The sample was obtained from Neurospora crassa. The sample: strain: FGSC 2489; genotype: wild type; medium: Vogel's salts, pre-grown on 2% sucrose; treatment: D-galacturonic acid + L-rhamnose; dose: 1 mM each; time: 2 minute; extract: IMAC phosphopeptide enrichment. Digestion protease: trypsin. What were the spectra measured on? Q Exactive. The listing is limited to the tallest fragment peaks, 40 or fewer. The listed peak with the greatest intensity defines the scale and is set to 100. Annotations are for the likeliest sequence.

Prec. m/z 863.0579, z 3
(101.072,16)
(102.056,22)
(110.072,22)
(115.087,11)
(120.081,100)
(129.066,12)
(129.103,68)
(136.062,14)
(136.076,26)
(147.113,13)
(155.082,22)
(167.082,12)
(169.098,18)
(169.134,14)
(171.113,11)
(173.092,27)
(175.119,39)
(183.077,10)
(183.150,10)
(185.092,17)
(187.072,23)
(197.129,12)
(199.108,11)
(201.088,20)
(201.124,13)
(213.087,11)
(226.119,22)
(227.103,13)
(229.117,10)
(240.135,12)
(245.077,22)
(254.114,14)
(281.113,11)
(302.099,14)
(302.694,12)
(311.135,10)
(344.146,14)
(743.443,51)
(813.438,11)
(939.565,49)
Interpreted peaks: y(1) +R (175.119), y(6) (743.443), y(8) +PV (939.565), b(2) +EA (201.088), b(2)-H2O (183.077), b(3)-H2O (254.114), b(4)-H2O (311.135), a(1) (102.056), a(2) (173.092), internal GED (302.099), internal EDV (344.146)
Possible peptides:
- EAAGEDVEMEDEVEDPVPELTKR (confidence 0.60)
- none of these (confidence 0.40)